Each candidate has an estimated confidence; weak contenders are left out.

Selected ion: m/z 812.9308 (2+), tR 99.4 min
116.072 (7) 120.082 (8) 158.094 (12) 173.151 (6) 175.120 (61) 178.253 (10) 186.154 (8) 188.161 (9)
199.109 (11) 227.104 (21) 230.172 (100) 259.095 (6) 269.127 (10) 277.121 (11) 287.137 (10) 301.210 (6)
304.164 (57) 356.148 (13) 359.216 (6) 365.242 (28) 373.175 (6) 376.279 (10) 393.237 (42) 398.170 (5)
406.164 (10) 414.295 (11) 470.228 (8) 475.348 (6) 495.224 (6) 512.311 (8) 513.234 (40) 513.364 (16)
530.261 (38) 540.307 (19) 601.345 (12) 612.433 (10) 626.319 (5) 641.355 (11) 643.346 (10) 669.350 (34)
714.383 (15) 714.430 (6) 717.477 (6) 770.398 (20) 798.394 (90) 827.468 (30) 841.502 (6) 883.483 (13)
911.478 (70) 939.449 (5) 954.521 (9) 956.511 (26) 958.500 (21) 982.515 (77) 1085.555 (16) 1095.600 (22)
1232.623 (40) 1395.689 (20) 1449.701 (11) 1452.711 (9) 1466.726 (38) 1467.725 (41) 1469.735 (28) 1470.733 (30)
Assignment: (+229.16)-YFEELALPEER [very strong]
Modifications: a TMT 6/10/11-plex tag on the N-terminus
Elemental formula: C72[13C]4H114N15[15N]O23
Precursor mass error: +7.6 ppm
Explained intensity: 72%
Bond coverage: 9 of 10
From protein: 2-succinyl-5-enolpyruvyl-6-hydroxy-3-cyclohexene-1-carboxylate synthase (menD, B8FTY8)
Residues: 125-135
Species: Desulfitobacterium hafniense
Order not shown by the fragments: P8-E9
Ion assignments:
mz,ion
120.082,imm(F)
158.094,y1-NH3
175.120,y1
199.109,internal-PE-CO
227.104,internal-PE
230.172,tag ion
259.095,internal-EE
277.121,internal-FE
287.137,y2-NH3
304.164,y2
356.148,internal-PEE
365.242,a1
393.237,b1
406.164,internal-FEE
512.311,a2
513.234,y4-NH3
530.261,y4
540.307,b2
626.319,y5-NH3
641.355,a3
643.346,y5
669.350,b3
714.383,y6
770.398,a4
798.394,b4
827.468,y7
883.483,a5
911.478,b5
954.521,a6
956.511,y8
982.515,b6
1085.555,y9
1095.600,b7
1232.623,y10

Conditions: Source species: Desulfitobacterium hafniense DCB-2. Sample details: strain: DCB-2; material: cells; extract: OFF-Gel peptide fraction; fraction: 01. Proteolysis: trypsin. The mass spectrometer used was Orbitrap Fusion Lumos, with HCD as the fragmentation method.